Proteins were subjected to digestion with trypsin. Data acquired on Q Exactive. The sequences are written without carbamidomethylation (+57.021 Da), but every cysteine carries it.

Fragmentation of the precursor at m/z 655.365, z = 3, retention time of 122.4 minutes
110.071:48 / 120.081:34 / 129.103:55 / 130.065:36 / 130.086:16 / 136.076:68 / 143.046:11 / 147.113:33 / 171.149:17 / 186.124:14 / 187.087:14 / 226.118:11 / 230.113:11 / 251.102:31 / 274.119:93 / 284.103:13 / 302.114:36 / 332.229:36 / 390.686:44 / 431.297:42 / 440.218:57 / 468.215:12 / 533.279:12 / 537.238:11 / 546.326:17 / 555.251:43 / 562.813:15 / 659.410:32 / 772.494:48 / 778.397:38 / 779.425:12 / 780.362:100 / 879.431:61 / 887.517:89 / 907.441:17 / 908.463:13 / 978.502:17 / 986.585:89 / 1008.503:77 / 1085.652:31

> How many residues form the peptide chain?
Residues: 18.

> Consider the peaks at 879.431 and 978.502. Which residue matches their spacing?
The difference is 99.071, which corresponds to valine (V), residue mass 99.068.

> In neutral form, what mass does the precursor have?
By the relation M = (m/z − 1.00728) × 3, M is 1963.073 Da.

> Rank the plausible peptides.
TQHTSPQVVVDLLDVGKK (confident, 99%)

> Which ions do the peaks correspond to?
{"110.07": "imm(H)", "129.10": "y1-H2O", "130.09": "y1-NH3", "147.11": "y1", "186.12": "internal-GK", "226.12": "internal-PQ", "230.11": "b2", "332.23": "y3", "390.69": "b7^2", "431.30": "y4", "440.22": "b8^2", "468.22": "b4", "537.24": "b5-H2O", "546.33": "y5", "555.25": "b5", "659.41": "y6", "772.49": "y7", "780.36": "b7", "879.43": "b8", "887.52": "y8", "978.50": "b9", "986.59": "y9", "1085.65": "y10"}

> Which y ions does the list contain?
y1, y3, y4, y5, y6, y7, y8, y9 and y10.